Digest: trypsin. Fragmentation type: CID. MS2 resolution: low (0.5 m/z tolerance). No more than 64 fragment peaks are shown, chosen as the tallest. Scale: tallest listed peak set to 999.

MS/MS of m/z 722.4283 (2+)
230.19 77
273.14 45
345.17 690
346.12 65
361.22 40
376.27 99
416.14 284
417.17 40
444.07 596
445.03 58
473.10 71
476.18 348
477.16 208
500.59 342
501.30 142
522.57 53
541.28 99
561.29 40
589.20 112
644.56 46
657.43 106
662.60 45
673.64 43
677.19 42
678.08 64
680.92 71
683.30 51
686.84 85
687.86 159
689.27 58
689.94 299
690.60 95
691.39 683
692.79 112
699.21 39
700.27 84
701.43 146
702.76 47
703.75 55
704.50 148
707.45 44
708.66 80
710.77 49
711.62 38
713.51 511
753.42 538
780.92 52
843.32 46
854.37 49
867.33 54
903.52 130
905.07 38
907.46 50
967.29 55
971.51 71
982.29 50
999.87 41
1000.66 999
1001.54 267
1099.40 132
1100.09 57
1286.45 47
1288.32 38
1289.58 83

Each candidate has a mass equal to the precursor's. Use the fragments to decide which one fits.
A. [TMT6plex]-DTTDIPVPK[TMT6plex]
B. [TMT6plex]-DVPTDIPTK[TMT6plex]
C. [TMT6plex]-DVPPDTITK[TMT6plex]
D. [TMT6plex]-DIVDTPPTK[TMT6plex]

Choice C, [TMT6plex]-DVPPDTITK[TMT6plex].

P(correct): 99%
Peak identities: 1000.66 -> y7 | 345.17 -> b1 | 691.39 -> y4 | 444.07 -> b2 | 753.42 -> b5 | 713.51 -> p-H2O++ | 500.59 -> y7++ | 416.14 -> a2 | 1001.54 -> y7 iso1 | 903.52 -> y6 | 541.28 -> b3 | 376.27 -> y1 | 445.03 -> b2 iso1 | 854.37 -> b6